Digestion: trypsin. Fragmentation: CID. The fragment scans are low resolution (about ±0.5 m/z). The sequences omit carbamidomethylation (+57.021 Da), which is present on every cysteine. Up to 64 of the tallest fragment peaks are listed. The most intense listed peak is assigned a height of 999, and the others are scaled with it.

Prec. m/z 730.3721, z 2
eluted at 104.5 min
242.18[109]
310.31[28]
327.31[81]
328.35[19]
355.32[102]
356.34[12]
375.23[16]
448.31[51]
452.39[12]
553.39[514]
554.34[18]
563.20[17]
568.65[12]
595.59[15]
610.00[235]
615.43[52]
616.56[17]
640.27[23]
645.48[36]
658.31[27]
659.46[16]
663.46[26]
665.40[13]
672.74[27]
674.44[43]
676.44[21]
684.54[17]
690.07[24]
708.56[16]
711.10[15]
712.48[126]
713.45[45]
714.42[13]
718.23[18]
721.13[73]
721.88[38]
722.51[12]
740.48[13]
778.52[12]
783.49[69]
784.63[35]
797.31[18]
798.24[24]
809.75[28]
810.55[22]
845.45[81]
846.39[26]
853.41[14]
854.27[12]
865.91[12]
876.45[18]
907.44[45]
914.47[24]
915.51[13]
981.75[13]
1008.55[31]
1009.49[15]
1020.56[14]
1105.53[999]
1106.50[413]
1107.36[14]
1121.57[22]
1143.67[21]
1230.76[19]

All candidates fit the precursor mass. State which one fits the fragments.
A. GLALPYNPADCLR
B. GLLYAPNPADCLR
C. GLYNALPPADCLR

Option A, GLALPYNPADCLR.

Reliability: 99%
Assignments: 242.18 = b3 | 327.31 = a4 | 355.32 = b4 | 356.34 = b4 M+1 | 448.31 = y3 | 553.39 = y9²⁺ | 610.00 = y10²⁺ | 615.43 = b6 | 616.56 = b6 M+1 | 645.48 = y11²⁺ | 712.48 = b7-NH3 | 845.45 = y7 | 846.39 = y7 M+1 | 1008.55 = y8 | 1009.49 = y8 M+1 | 1105.53 = y9 | 1106.50 = y9 M+1